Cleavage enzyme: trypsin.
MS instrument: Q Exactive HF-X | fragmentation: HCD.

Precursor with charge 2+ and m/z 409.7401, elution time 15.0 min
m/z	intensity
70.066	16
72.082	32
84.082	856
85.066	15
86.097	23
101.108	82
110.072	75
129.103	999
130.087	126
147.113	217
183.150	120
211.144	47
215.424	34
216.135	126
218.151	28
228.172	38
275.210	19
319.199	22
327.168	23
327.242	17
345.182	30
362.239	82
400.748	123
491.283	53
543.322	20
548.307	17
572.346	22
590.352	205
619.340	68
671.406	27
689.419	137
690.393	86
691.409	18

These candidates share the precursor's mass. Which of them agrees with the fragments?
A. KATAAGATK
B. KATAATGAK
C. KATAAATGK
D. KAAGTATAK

Answer: D

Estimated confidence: almost certain, 99%
Peak identities: 84.082 is K-NH3 immonium; 101.108 is a1; 129.103 is y1-H2O; 130.087 is y1-NH3; 147.113 is y1; 218.151 is y2; 319.199 is y3; 491.283 is y5; 548.307 is y6; 619.340 is y7
Likely co-fragmented peptide: KVVESKK (2+, m/z 409.26): 228.172 is b2; 275.210 is y2; 327.242 is b3; 362.239 is y3; 590.352 is y5; 671.406 is b6; 689.419 is y6